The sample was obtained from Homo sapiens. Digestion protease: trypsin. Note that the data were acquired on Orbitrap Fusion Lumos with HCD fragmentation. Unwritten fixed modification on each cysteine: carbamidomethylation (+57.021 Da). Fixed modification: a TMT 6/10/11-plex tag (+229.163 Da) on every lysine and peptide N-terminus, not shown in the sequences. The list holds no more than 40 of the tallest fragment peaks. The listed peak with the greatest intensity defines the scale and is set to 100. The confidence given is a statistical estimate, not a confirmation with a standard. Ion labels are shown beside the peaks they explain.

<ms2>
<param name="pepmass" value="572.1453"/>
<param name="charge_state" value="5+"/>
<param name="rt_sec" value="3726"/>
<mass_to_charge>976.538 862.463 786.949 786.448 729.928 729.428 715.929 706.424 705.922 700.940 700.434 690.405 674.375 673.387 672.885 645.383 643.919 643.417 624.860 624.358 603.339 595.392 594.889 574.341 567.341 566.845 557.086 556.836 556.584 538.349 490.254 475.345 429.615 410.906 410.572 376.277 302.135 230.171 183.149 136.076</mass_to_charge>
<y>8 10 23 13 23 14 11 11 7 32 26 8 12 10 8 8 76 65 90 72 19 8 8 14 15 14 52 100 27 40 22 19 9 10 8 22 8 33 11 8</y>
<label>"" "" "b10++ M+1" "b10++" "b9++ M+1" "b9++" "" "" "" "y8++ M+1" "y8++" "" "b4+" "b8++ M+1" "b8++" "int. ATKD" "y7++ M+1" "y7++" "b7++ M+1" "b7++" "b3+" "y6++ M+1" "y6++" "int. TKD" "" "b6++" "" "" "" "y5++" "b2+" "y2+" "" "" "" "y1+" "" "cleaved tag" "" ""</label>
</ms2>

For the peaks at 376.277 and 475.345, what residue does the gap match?
Gap 99.068: valine (V), residue mass 99.068.

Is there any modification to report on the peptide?
No, nothing to report.

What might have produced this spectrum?
MEIATKDPLNPIKQDVK
ID confidence: 0.99

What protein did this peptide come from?
Inorganic pyrophosphatase (PPA1, Q15181), residues 58 to 74.

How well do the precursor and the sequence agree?
The expected m/z is 572.1466, making the error -2.3 ppm.

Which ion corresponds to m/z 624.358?
m/z 624.358: b7++, the first 7 residues (MEIATKD), charge 2+.

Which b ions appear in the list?
b2, b3, b4, b6, b7, b8, b9 and b10.